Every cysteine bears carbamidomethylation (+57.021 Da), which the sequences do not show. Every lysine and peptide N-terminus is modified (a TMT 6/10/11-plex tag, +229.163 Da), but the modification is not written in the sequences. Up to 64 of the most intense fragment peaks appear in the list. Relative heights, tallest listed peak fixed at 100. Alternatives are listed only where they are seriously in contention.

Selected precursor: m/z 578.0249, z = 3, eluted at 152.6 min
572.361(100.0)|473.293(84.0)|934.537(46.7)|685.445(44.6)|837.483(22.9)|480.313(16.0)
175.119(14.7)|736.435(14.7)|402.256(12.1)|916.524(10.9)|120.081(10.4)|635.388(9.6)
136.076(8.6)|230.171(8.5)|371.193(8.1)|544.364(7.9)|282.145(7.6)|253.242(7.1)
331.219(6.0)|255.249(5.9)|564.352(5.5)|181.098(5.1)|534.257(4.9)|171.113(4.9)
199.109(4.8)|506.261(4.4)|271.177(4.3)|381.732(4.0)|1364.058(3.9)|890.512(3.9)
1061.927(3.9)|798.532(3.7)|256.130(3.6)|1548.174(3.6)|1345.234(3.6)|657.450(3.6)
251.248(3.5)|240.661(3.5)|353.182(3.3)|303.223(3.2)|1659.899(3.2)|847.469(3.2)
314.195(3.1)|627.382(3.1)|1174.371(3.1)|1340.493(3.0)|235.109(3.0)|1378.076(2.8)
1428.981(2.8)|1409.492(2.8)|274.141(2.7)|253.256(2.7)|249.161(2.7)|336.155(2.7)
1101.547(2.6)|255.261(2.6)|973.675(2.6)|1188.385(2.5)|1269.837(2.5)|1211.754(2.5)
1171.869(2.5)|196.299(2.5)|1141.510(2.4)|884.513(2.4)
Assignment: TAAVLLPTTAYILR 0.99
Mods: only the fixed ones
Mass error: +1.8 ppm
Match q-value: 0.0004
Taxon: Cyprinodon variegatus
Annotated peaks:
572.361(100.0) = b4|473.293(84.0) = b3|934.537(46.7) = y8|685.445(44.6) = b5|837.483(22.9) = y7|480.313(16.0) = ?
175.119(14.7) = y1|736.435(14.7) = y6|402.256(12.1) = b2|916.524(10.9) = y8-18|120.081(10.4) = ?|635.388(9.6) = y5
136.076(8.6) = immonium Y|230.171(8.5) = cleaved tag|371.193(8.1) = internal PTTA|544.364(7.9) = a4|282.145(7.6) = ?|253.242(7.1) = ?
331.219(6.0) = b1|255.249(5.9) = ?|564.352(5.5) = y4|181.098(5.1) = internal PT-18|534.257(4.9) = internal PTTAY|171.113(4.9) = internal AV
199.109(4.8) = internal PT|506.261(4.4) = ?|271.177(4.3) = y2-17|381.732(4.0) = ?|1364.058(3.9) = ?|890.512(3.9) = ?
1061.927(3.9) = ?|798.532(3.7) = b6|256.130(3.6) = internal TTA-18|1548.174(3.6) = ?|1345.234(3.6) = ?|657.450(3.6) = a5
251.248(3.5) = ?|240.661(3.5) = ?|353.182(3.3) = ?|303.223(3.2) = a1|1659.899(3.2) = ?|847.469(3.2) = ?
314.195(3.1) = ?|627.382(3.1) = ?|1174.371(3.1) = ?|1340.493(3.0) = ?|235.109(3.0) = internal AY|1378.076(2.8) = ?
1428.981(2.8) = ?|1409.492(2.8) = ?|274.141(2.7) = internal TTA|253.256(2.7) = ?|249.161(2.7) = ?|336.155(2.7) = internal TAY
1101.547(2.6) = ?|255.261(2.6) = ?|973.675(2.6) = ?|1188.385(2.5) = ?|1269.837(2.5) = ?|1211.754(2.5) = ?
1171.869(2.5) = ?|196.299(2.5) = ?|1141.510(2.4) = ?|884.513(2.4) = ?

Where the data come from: Species of origin: Cyprinodon variegatus. Sample conditions: run type: fraction series; material: liver; sex: male; TMT mix: 5 ethinyl estradiol 100 ng/L pools and 5 solvent control (DMSO) pools; time: 7 days exposure. The enzyme used for digestion was trypsin. Mass spectrometer used: LTQ Orbitrap Elite.